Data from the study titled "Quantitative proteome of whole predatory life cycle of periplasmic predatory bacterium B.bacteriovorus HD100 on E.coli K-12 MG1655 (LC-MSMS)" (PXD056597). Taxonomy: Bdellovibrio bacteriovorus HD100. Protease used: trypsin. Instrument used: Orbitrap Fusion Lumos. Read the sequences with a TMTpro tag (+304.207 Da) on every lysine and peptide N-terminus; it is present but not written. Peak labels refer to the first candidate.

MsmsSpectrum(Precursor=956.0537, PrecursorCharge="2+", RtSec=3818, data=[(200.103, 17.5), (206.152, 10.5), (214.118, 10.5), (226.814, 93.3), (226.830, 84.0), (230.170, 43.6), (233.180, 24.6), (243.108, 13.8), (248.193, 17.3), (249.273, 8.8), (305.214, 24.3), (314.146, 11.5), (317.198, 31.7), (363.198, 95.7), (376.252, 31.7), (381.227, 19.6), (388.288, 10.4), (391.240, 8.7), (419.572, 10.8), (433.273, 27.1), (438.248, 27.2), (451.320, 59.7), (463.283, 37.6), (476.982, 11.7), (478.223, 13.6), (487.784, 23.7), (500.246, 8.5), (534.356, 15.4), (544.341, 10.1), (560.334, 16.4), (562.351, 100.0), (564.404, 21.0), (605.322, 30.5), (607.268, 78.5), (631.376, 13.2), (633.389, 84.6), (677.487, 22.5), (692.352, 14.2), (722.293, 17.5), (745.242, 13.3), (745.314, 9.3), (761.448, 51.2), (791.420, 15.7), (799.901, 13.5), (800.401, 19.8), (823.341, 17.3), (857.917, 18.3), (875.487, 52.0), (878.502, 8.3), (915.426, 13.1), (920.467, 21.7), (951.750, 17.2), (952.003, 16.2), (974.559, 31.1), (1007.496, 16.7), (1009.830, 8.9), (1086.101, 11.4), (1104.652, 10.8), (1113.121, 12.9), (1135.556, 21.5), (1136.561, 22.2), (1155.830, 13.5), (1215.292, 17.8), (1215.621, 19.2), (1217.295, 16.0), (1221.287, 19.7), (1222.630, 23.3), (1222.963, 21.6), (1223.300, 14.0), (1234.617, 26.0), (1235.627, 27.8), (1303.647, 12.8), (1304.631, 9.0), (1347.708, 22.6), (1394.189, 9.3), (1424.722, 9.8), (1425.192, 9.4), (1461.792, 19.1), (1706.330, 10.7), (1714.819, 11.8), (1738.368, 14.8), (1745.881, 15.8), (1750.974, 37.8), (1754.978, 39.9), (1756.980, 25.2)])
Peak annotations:
mz,ion
451.320,y1
605.322,b3
1235.627,b10 isotope
433.273,b1
1234.617,b10
305.214,whole tag
1347.708,b11
677.487,y3
1136.561,b9 isotope
920.467,b6
1135.556,b9
564.404,y2
1007.496,b7
791.420,b5
692.352,b4
ID: QGDSVESGAVLIK, probability 0.99
Modifications: only the fixed ones
Precursor mass error: -2.2 ppm
Bond coverage: 10 of 12
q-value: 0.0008
From protein: Putative methylmalonyl-CoA decarboxylase, gamma-subunit (Bd3862, Q6MGR2)
Protein positions: 159-171
Taxon: Bdellovibrio bacteriovorus
Observed mass: 1910.093 Da
Residues the ladder does not order: G2-D3, G8-A9